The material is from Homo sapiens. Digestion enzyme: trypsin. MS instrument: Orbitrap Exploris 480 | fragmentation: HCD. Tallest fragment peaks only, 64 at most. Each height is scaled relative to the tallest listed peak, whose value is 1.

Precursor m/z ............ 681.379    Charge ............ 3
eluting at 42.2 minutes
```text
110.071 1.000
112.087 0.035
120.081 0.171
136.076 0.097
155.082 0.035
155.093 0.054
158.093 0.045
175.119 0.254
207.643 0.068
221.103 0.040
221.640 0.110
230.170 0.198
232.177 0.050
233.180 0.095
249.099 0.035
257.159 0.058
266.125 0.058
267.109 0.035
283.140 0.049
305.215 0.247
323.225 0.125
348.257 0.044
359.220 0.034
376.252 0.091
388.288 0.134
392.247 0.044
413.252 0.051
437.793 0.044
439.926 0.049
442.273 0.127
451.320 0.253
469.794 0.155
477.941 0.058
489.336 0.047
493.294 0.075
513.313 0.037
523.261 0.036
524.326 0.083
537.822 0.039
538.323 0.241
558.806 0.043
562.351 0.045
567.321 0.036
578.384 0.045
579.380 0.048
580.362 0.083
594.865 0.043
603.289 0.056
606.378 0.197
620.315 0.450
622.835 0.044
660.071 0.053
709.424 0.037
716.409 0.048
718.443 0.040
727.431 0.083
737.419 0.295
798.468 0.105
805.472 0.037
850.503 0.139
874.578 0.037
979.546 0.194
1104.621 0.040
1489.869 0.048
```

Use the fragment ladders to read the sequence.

A precursor at m/z 681.379 with charge 3+ means a neutral mass of 2041.115 Da.

From a start of water plus a proton (19.018), the y ions read from the C-terminal end:
y1 451.320: +432.302 = K(+304.21)
y2 580.362: +129.042 = E
y3 727.431: +147.069 = F
y4 798.468: +71.037 = A
Step from the final y ion to the whole peptide (MH+): 1243.65 = a gap, not read here

Reading the b ions from the N-terminus, with a proton (1.007) as the start:
b1 392.247: +391.240 = S with the terminal +304.21
b2 493.294: +101.047 = T
b3 606.378: +113.084 = L/I
b4 737.419: +131.041 = M
b5 850.503: +113.084 = L/I
b6 979.546: +129.043 = E

From b 979.546, y 798.468 and the neutral mass: 265.12 = a gap consistent with H + Q

Partial sequence: [+304.2071]-STLMLE[265.12]AFEK[+304.2071]. Any L could be I.

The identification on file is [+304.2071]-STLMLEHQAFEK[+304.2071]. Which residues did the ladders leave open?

265.12 = HQ (calculated 265.117)
Peptide mass: 2041.116 Da (calculated).

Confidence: near certain, 99%
What each peak is:
y1 +K[+304.2071]	451.320
y2 +E	580.362
y3 +F	727.431
y4 +A	798.468
b1 +[+304.2071]-S	392.247
b2 +T	493.294
b3 +L	606.378
b4 +M	737.419
b5 +L	850.503
b6 +E	979.546
b7(2+) +H	558.806
b8(2+) +Q	622.835
y2-H2O	562.351
y3-H2O	709.424
a3	578.384
internal EH-H2O	249.099
internal HQ	266.125
internal EH	267.109
immonium H	110.071
immonium F	120.081
cleaved tag	305.215